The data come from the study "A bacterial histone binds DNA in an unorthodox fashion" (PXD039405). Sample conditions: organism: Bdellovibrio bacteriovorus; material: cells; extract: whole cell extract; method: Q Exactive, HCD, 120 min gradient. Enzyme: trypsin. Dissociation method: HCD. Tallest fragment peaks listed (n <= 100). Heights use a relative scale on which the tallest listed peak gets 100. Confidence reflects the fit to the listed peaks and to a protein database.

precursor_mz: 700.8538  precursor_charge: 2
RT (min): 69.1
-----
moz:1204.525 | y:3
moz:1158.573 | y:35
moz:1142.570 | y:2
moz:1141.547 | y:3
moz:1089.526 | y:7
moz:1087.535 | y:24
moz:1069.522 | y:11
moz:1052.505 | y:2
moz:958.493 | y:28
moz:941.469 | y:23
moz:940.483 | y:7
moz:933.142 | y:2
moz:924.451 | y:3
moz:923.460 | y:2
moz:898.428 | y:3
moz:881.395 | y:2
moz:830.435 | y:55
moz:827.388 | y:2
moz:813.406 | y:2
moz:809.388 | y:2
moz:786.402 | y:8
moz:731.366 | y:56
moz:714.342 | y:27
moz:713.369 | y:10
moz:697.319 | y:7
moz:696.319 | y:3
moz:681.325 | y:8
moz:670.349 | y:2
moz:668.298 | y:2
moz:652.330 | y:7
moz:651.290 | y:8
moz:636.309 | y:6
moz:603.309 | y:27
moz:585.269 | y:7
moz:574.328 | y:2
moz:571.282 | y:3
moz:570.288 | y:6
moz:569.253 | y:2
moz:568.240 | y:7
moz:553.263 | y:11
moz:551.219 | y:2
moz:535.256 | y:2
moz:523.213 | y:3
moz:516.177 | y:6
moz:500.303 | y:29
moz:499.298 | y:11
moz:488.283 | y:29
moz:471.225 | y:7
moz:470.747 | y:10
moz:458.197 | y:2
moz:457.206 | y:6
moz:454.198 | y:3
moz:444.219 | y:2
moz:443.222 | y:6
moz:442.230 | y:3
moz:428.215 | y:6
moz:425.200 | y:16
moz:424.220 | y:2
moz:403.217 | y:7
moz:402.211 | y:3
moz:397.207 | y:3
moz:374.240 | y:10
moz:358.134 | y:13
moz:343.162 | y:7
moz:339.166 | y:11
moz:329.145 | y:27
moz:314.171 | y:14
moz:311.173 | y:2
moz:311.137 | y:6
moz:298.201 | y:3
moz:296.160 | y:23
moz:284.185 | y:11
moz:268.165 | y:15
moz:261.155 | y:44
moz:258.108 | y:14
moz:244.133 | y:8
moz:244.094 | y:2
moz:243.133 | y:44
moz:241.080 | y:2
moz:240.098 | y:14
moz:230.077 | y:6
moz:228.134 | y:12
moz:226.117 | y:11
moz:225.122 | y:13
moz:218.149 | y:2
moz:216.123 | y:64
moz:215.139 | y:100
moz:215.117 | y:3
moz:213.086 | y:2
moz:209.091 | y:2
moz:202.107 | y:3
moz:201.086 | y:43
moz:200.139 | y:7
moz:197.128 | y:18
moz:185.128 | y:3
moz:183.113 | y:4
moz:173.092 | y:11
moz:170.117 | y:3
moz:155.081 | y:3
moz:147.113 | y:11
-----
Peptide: ELAEQVQDNINK - confident, 99%
Modifications: none
Calculated mass: 1399.6943 Da
Error: -0.9 ppm
Matched intensity: 69%
Protein's organism: Bdellovibrio bacteriovorus
Measured neutral mass: 1399.693 Da
Order not fixed by the main ion series: E1-L2
Interpreted peaks: 215.139 (a2), 731.366 (y6), 830.435 (y7), 243.133 (b2), 261.155 (y2), 201.086 (int(AE)), 1158.573 (y10), 488.283 (y4), 958.493 (y8), 329.145 (int(AEQ)), 714.342 (y6-17), 603.309 (y5), 1087.535 (y9), 296.160 (b3-18), 941.469 (y8-17), 425.200 (b4-18), 240.098 (int(EQ-18)), 314.171 (b3), 258.108 (int(EQ)), 358.134 (int(QDN)), 225.122 (b2-18), 228.134 (int(QV)), 147.113 (y1), 1069.522 (y9-18), 553.263 (b5-18), 173.092 (int(AE-28)), 374.240 (y3), 470.747 (y8-18(2+)), 652.330 (b6-18), 940.483 (y8-18), 200.139 (int(QV-28)), 343.162 (int(VQD)), 457.206 (int(VQDN)), 428.215 (int(AEQV)), 230.077 (int(DN)), 311.137 (int(AEQ-18)), 442.230 (int(LAEQ)), 1141.547 (y10-17), 185.128 (int(LA)), 813.406 (y7-17), 244.094 (int(QD))